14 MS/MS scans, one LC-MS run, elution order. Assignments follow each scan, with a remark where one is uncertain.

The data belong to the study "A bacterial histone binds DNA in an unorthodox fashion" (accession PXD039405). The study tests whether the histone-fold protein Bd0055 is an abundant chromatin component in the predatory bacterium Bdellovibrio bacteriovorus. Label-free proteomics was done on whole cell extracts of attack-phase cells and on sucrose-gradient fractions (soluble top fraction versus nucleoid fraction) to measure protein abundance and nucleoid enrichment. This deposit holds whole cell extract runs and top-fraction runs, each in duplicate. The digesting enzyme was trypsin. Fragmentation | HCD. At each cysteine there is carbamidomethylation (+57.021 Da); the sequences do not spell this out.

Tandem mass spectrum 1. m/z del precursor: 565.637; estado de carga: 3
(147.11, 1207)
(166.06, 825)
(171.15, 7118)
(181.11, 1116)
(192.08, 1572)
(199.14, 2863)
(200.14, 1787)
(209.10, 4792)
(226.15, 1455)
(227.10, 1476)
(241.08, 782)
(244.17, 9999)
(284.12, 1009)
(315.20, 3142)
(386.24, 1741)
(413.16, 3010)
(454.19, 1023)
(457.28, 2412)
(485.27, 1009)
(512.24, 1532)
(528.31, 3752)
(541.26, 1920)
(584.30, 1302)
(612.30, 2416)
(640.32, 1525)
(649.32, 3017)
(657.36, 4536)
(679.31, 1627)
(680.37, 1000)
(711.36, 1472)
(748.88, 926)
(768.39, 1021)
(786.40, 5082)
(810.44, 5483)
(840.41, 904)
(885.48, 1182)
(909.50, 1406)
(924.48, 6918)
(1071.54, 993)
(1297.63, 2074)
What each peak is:
  147.11 y1
  244.17 y2
  315.20 y3
  386.24 y4
  457.28 y5
  528.31 y6
  657.36 y7
  786.40 y8
  1071.54 y11
  1297.63 y13
  649.32 y13++
  748.88 y15++
  199.14 b2
  810.44 b8
  909.50 b9
  584.30 b11++
  226.15 y2-H2O
  768.39 y8-H2O
  171.15 a2
  200.14 internal AK
  227.10 internal PE
  284.12 internal PEG
  413.16 internal PEGE
  512.24 internal PEGEV
Proposed peptide: VVAKPEGEVEEAAAAPK (0.99)
Mods: none
Explained intensity: 69%
Source protein: Translation initiation factor IF-2 (infB, Q6MMS6)

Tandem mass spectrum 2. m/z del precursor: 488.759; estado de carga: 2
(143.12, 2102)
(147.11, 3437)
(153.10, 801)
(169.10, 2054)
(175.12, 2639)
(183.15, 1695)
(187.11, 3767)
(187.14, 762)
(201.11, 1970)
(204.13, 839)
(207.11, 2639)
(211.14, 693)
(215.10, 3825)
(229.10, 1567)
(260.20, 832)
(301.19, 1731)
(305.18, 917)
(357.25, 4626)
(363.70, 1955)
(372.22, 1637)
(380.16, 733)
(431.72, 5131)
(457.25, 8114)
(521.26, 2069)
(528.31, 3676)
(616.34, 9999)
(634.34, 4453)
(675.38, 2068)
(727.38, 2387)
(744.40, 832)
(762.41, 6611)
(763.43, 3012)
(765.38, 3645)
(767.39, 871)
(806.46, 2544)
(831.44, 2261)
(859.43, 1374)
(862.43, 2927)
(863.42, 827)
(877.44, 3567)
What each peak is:
  147.11 y1
  260.20 y2
  357.25 y3
  528.31 y5
  675.38 y6
  762.41 y7
  877.44 y8
  215.10 b2
  744.40 y7-H2O
  859.43 y8-H2O
  187.11 a2
Proposed peptide: VDSFGNPIK (0.99)
Mods: none
Explained intensity: 32%
Source protein: Uncharacterized protein (Bd3879, Q6MGP5)
Apparently also in the isolation window: FSQPFAGPK (2+), giving y3 301.19, y4 372.22, y6 616.34, y8 831.44

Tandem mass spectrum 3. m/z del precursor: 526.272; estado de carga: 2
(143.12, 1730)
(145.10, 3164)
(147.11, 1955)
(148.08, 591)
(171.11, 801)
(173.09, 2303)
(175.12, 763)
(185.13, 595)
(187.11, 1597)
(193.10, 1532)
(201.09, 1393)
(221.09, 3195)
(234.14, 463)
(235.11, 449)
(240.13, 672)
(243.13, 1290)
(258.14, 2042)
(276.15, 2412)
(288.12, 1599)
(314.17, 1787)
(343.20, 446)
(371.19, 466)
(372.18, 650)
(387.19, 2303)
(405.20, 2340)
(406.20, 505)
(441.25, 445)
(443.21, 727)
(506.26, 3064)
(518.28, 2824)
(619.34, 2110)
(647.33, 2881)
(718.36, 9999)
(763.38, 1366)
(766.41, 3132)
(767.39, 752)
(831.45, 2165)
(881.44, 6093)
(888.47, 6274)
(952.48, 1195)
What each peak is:
  147.11 y1
  276.15 y2
  405.20 y3
  518.28 y4
  718.36 y6
  831.45 y7
  888.47 y8
  221.09 b2
  258.14 y2-H2O
  387.19 y3-H2O
  193.10 a2
  143.12 internal GI-CO
  171.11 internal GI
  173.09 internal AE-CO
  185.13 internal IA
  201.09 internal AE
  243.13 internal EI
  314.17 internal IAE
  371.19 internal GIAE
  372.18 internal EIE
  443.21 internal AEIE
Proposed peptide: YGIAEIEEK (0.90)
Mods: none
Explained intensity: 61%
Source protein: UTP--glucose-1-phosphate uridylyltransferase (B9G79_00795, A0A1Z3N402)

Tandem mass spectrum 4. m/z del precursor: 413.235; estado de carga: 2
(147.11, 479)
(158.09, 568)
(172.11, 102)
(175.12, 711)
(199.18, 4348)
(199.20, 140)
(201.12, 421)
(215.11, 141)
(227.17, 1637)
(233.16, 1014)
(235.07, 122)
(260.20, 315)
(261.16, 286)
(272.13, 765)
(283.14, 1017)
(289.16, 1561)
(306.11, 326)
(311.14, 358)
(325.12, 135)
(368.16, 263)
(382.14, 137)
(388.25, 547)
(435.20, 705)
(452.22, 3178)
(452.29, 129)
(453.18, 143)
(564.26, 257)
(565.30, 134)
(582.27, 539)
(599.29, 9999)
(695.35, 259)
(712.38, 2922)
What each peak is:
  175.12 y1
  289.16 y3
  452.22 y4
  599.29 y5
  712.38 y6
  227.17 b2
  158.09 y1-NH3
  215.11 y2-NH3
  272.13 y3-NH3
  435.20 y4-NH3
  582.27 y5-NH3
  695.35 y6-NH3
  199.18 a2
  233.16 internal LF-CO
  261.16 internal LF
  283.14 internal FY-CO
  311.14 internal FY
  368.16 internal FYG
Proposed peptide: ILFYGGR (0.99)
Mods: none
Explained intensity: 90%
Source protein: Elongation factor G 2 (fusA2, Q6MP77)

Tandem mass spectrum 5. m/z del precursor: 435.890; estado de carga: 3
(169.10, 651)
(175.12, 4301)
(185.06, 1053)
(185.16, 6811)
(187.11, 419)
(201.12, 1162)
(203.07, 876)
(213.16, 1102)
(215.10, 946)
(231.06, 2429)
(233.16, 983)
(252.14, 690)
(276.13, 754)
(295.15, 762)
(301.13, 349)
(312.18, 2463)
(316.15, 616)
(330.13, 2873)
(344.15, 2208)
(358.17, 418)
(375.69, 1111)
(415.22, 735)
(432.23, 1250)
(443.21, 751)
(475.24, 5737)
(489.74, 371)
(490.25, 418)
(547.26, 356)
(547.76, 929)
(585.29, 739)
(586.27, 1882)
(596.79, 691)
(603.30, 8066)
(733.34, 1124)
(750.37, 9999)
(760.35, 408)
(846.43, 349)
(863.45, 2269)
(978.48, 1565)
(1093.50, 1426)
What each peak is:
  175.12 y1
  312.18 y2
  475.24 y3
  603.30 y4
  750.37 y5
  375.69 y5++
  863.45 y6
  432.23 y6++
  978.48 y7
  489.74 y7++
  1093.50 y8
  547.26 y8++
  596.79 y9++
  213.16 b2
  443.21 b4
  295.15 y2-NH3
  585.29 y4-H2O
  586.27 y4-NH3
  733.34 y5-NH3
  846.43 y6-NH3
  185.16 a2
  415.22 a4
  187.11 internal VD-CO
  203.07 internal DD-CO
  215.10 internal VD
  231.06 internal DD
  276.13 internal FQ
  301.13 internal YH
  330.13 internal VDD
  344.15 internal DDL
  490.25 y7++ M+1
Proposed peptide: IVDDLFQYHR (0.99)
Mods: none
Explained intensity: 90%

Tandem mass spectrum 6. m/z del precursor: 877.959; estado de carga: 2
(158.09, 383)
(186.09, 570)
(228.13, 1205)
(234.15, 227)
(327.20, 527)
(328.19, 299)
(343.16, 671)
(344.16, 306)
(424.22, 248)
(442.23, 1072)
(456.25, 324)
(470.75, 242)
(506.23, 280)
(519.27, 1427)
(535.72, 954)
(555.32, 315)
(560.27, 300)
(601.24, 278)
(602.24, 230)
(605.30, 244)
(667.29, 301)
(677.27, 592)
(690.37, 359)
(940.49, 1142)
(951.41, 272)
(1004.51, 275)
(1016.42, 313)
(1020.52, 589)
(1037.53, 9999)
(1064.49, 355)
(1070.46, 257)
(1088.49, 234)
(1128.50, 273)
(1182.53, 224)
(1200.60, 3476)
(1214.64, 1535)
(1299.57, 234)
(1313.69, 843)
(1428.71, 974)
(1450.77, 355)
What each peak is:
  940.49 y8
  470.75 y8++
  1037.53 y9
  519.27 y9++
  1200.60 y10
  1313.69 y11
  1428.71 y12
  228.13 b3
  327.20 b4
  442.23 b5
  555.32 b6
  158.09 y1-NH3
  1020.52 y9-NH3
  424.22 b5-H2O
  328.19 internal IVD
Proposed peptide: GGIVDIYPPTENQPVR (0.90)
Mods: none
Explained intensity: 70%
Source protein: Transcription-repair-coupling factor (mfd, Q6MGN1)

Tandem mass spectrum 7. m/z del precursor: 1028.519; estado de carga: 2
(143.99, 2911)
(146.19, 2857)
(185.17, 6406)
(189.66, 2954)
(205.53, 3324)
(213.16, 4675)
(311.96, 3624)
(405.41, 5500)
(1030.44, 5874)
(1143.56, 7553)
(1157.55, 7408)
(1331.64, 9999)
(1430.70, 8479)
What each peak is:
  1143.56 y9
  1331.64 y11
  1430.70 y12
  213.16 b2
  185.17 a2
Proposed peptide: LVYSYVTSPLYHEVEEK (0.90)
Mods: none
Explained intensity: 52%
Source protein: Thiamine ABC transporter (thiB, Q6MQ87)

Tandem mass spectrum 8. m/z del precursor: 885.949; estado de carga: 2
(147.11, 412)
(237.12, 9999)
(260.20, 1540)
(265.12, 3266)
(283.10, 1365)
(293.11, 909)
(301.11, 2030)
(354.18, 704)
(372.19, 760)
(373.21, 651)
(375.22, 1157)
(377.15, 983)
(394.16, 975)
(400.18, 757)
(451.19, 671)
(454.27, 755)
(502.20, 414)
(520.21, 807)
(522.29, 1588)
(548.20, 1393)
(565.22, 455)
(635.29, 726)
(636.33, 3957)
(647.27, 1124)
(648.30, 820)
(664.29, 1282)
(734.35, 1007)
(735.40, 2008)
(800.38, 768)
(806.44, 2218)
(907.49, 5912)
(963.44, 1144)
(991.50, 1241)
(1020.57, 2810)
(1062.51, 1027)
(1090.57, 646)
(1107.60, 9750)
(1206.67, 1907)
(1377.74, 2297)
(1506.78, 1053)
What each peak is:
  147.11 y1
  260.20 y2
  375.22 y3
  522.29 y4
  636.33 y5
  735.40 y6
  806.44 y7
  907.49 y8
  1020.57 y9
  1107.60 y10
  1206.67 y11
  1377.74 y13
  1506.78 y14
  265.12 b2
  394.16 b3
  451.19 b4
  565.22 b5
  664.29 b6
  1090.57 y10-NH3
  548.20 b5-NH3
  647.27 b6-NH3
  237.12 a2
  283.10 internal EGN-H2O
  293.11 internal YE
  301.11 internal EGN
  373.21 internal SITA
  377.15 internal NFD
  400.18 internal EGNV
Proposed peptide: TYEGNVSITAVNFDLK (0.99)
Mods: none
Explained intensity: 86%
Source protein: Outer membrane protein beta-barrel domain-containing protein (B9G79_09355, A0A1Z3N8J2)

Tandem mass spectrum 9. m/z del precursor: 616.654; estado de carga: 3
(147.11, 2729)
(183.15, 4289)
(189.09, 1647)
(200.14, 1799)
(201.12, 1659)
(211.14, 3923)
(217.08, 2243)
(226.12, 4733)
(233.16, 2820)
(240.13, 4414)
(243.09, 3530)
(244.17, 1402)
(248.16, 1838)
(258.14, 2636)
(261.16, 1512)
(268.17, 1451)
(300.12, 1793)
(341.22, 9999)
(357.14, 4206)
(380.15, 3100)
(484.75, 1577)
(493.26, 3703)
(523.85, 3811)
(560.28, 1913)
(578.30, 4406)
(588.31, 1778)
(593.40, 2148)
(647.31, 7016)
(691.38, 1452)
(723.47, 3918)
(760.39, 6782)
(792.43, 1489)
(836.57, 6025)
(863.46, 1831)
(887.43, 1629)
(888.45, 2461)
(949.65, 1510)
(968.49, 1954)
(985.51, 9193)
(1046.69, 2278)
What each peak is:
  147.11 y1
  560.28 y5
  647.31 y6
  760.39 y7
  888.45 y8
  985.51 y9
  493.26 y9++
  258.14 b3
  200.14 y2-H2O
  201.12 y2-NH3
  484.75 y9-NH3++
  240.13 b3-H2O
  380.15 internal SEY
Proposed peptide: ASVLSEYLPQISNNNAK (0.90)
Mods: none
Explained intensity: 38%
Source protein: Bifunctional protein GlmU (glmU, Q6MHV9)

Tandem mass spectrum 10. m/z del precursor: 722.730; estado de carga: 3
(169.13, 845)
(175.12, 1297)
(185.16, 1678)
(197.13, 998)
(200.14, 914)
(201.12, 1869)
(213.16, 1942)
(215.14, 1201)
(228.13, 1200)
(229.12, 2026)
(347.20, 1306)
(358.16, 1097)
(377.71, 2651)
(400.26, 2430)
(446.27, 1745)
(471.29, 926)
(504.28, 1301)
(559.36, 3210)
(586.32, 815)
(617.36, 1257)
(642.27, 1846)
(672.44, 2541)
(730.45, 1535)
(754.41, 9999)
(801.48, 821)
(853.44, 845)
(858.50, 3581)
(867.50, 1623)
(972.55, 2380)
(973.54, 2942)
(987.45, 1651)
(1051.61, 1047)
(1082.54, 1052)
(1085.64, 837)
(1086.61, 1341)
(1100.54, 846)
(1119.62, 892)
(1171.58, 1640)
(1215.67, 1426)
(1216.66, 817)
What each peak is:
  175.12 y1
  347.20 y3
  446.27 y4
  559.36 y5
  672.44 y6
  801.48 y7
  858.50 y8
  972.55 y9
  1085.64 y10
  213.16 b2
  853.44 b8
  185.16 a2
  642.27 internal PSDNLD
Proposed peptide: VIINPSDNLDLNGEILVTAR (0.99)
Mods: none
Explained intensity: 34%
Source protein: Phosphoenolpyruvate synthase (B9G79_03615, A0A1Z3N5G4)

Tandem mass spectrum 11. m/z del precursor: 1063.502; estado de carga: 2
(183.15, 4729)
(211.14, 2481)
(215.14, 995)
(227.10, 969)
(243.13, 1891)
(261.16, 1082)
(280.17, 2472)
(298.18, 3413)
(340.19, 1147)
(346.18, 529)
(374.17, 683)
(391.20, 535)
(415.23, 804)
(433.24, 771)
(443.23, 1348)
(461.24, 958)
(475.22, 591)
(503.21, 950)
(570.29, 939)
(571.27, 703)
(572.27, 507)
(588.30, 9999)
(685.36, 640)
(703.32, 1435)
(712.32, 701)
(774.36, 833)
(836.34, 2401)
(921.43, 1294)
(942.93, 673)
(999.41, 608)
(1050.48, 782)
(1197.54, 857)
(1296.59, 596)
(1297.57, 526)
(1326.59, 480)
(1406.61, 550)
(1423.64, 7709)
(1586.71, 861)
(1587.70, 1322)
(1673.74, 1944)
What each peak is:
  261.16 y2
  588.30 y5
  703.32 y6
  774.36 y7
  921.43 y8
  1050.48 y9
  1197.54 y10
  1326.59 y11
  1423.64 y12
  712.32 y12++
  1586.71 y13
  1673.74 y14
  243.13 b2
  340.19 b3
  570.29 y5-H2O
  571.27 y5-NH3
  1406.61 y12-NH3
  685.36 b6-H2O
  215.14 a2
  183.15 internal PI-CO
  211.14 internal PI
  227.10 internal EP
  280.17 internal PIS-H2O
  298.18 internal PIS
  374.17 internal PEF
  461.24 internal PISY
  503.21 internal PEFE
  1587.70 y13 M+1
Proposed peptide: LEPISYPEFEFADPTENK (0.99)
Mods: none
Explained intensity: 84%
Source protein: Trigger factor (tig, Q6MH01)

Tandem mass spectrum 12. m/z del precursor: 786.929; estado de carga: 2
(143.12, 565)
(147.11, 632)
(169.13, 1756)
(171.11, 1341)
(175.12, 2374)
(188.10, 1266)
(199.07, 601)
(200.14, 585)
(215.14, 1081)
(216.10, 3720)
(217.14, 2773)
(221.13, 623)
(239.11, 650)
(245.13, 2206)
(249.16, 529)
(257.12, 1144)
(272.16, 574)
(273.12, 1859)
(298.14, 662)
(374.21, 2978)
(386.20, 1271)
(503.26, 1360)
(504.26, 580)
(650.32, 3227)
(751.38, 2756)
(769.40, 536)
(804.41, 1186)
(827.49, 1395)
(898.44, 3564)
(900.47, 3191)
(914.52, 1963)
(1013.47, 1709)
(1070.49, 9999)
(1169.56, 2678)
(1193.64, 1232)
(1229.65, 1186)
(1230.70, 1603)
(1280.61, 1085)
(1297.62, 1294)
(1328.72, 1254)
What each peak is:
  147.11 y1
  827.49 y7
  914.52 y8
  1229.65 y11
  1328.72 y12
  245.13 b2
  217.14 a2
Proposed peptide: IMVDTVSPLEDILK (0.65); alternatively IMVDTVSPLEDLLK (0.25)
Apparently also in the isolation window: NTGIYLTGLQQVGDFTFEGAAR (3+), giving y1 175.12, b2 216.10, b3 273.12, y4 374.21, b4 386.20, y5 503.26, y6 650.32, y7 751.38, y8 898.44, y9 1013.47, y10 1070.49, y12 1297.62

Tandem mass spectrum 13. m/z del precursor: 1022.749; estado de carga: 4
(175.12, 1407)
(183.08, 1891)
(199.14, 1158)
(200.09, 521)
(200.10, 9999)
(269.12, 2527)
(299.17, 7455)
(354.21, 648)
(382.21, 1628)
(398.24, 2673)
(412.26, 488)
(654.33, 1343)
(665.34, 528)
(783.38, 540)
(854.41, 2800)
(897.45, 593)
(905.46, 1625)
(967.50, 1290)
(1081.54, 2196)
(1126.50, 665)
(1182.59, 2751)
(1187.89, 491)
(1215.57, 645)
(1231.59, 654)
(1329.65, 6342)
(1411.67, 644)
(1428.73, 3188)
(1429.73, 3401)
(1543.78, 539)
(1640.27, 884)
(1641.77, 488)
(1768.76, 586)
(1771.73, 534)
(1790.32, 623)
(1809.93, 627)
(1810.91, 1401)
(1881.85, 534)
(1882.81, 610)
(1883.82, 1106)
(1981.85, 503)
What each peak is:
  175.12 y1
  654.33 y5
  783.38 y6
  854.41 y7
  967.50 y8
  1081.54 y9
  1182.59 y10
  1329.65 y11
  665.34 y11++
  1428.73 y12
  1809.93 y16
  905.46 y16++
  200.10 b2
  299.17 b3
  398.24 b4
  1215.57 y21-NH3++
  183.08 b2-NH3
  199.14 internal VV
  269.12 internal NPG
  382.21 internal PGNI
  1429.73 y12 M+1
Proposed peptide: AQVVIAEVSSFMLEHCDTFNPGNIVFTNLAENHLDR (0.90)
Mods: only the fixed ones
Explained intensity: 82%
Source protein: UDP-N-acetylmuramoylalanine--D-glutamate ligase (murD, Q6MIF8)

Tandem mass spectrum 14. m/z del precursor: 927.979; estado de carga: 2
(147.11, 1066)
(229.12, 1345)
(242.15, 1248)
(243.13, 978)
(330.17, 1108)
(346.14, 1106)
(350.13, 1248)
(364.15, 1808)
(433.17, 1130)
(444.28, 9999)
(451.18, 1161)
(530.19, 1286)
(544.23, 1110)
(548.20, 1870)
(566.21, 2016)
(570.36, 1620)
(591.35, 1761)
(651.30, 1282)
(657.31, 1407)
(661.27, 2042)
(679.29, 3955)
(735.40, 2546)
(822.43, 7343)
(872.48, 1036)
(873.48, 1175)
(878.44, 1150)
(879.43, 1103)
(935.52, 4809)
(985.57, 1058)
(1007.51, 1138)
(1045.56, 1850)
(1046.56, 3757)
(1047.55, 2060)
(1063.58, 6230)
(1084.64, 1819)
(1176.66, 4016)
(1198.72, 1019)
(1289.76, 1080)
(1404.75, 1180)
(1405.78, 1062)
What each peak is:
  147.11 y1
  444.28 y4
  591.35 y5
  735.40 y7
  822.43 y8
  935.52 y9
  1063.58 y10
  1176.66 y11
  1289.76 y12
  350.13 b3
  451.18 b4
  566.21 b5
  679.29 b6
  1045.56 y10-H2O
  1046.56 y10-NH3
  433.17 b4-H2O
  548.20 b5-H2O
  651.30 a6
  229.12 internal DL
  242.15 internal IQ
  330.17 internal TDL
  346.14 internal DFT-H2O
  364.15 internal DFT
Proposed peptide: SDFTDLIQISGSFPSIK (0.99)
Mods: none
Explained intensity: 74%
Source protein: Outer membrane receptor for transport of vitamin B12, E colicins, and bacteriophage BF23 (btuB, Q6MHH3)